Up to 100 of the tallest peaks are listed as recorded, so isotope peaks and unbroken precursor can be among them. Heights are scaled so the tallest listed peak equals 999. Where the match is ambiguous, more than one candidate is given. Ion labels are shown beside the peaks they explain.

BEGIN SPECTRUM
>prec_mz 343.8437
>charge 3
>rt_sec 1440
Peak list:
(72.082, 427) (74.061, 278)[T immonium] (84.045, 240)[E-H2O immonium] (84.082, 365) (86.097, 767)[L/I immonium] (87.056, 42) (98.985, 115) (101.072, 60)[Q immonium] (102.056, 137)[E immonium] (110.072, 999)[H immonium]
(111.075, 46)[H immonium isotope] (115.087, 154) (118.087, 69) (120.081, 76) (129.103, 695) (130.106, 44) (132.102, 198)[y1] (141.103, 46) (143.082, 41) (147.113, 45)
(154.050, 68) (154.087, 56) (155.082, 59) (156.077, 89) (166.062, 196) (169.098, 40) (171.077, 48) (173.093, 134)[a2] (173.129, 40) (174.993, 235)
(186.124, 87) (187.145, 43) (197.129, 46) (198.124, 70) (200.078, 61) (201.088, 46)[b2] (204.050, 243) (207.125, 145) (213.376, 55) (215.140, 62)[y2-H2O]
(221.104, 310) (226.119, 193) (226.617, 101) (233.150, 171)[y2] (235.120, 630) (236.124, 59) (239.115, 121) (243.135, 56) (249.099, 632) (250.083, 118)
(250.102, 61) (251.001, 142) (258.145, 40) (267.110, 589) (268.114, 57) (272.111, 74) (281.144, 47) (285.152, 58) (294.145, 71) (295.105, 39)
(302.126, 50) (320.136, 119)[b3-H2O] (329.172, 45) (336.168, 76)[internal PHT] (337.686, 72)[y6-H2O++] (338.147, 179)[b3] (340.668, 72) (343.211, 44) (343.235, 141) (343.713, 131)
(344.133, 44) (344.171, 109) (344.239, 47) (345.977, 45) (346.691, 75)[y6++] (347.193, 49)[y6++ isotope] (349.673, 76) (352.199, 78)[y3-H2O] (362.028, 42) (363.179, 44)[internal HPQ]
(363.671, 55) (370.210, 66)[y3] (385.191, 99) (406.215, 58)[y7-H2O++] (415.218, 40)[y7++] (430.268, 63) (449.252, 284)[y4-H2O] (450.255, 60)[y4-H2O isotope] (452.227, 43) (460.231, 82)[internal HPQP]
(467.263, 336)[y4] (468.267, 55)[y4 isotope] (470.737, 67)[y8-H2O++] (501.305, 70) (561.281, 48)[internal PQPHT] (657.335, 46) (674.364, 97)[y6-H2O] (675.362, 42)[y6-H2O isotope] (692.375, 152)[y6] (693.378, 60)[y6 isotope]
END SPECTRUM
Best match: AEHPQPHTL
Confidence in the match: 99%
Elemental formula: C45H68N14O14
Precursor mass error: +5.2 ppm
Intensity explained: 39%
Protein: Laminin subunit alpha-5 (LAMA5, O15230)
Species: Homo sapiens

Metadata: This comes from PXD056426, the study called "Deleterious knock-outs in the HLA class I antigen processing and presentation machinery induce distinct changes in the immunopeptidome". The sample was sourced from Homo sapiens. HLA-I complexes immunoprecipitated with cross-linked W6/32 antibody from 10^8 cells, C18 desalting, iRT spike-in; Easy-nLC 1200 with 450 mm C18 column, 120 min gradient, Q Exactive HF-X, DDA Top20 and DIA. Recorded for this sample: strain: HAP1; material: cultured cells; extract: HLA class I immunopeptides (W6/32 immunoprecipitation). Protease treatment was omitted before the peptides were measured. Fragmentation mode: HCD.